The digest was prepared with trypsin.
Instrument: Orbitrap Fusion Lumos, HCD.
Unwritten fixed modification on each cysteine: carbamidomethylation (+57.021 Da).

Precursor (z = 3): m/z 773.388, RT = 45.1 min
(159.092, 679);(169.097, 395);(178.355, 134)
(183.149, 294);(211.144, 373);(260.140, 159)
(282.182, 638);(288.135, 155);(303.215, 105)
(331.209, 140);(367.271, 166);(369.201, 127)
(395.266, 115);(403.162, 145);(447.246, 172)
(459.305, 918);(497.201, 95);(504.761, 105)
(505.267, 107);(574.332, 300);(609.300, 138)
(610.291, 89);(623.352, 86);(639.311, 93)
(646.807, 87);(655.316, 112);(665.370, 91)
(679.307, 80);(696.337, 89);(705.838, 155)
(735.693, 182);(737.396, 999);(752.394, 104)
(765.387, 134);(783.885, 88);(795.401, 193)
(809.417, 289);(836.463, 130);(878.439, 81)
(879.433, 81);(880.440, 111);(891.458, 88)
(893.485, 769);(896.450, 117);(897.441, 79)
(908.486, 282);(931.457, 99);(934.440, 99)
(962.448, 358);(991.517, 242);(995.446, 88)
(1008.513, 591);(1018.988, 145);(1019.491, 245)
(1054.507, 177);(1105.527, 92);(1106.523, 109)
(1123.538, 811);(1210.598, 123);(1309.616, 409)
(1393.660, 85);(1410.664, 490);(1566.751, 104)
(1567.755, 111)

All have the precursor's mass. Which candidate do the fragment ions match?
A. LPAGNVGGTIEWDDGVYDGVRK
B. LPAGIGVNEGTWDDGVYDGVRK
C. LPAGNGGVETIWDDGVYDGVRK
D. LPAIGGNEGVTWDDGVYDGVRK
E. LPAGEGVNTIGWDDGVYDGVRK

LPAIGGNEGVTWDDGVYDGVRK, candidate D. Count the b and y ions that match: 17 for A, 20 for B, 19 for C, 27 for D and 18 for E.

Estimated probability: 0.98
Labelled peaks: 159.092 -> immonium W, 169.097 -> internal PA, 183.149 -> a2, 211.144 -> b2, 260.140 -> internal TW-CO, 282.182 -> b3, 288.135 -> internal TW, 303.215 -> y2, 367.271 -> a4, 369.201 -> y6^2, 395.266 -> b4, 403.162 -> internal TWD, 447.246 -> y8^2, 459.305 -> y4, 504.761 -> y9^2, 505.267 -> y9^2 iso1, 574.332 -> y5, 623.352 -> b7, 655.316 -> y11^2, 705.838 -> y12^2, 735.693 -> y21^3, 737.396 -> y6, 752.394 -> b8, 783.885 -> y14^2, 809.417 -> b9, 836.463 -> y7, 891.458 -> b10-NH3, 893.485 -> y8, 908.486 -> b10, 962.448 -> y18^2, 991.517 -> b11-H2O, 1008.513 -> y9, 1018.988 -> y19^2, 1019.491 -> y19^2 iso1, 1054.507 -> y20^2, 1105.527 -> y10-H2O, 1106.523 -> y10-NH3, 1123.538 -> y10, 1309.616 -> y11, 1410.664 -> y12, 1566.751 -> y14, 1567.755 -> y14 iso1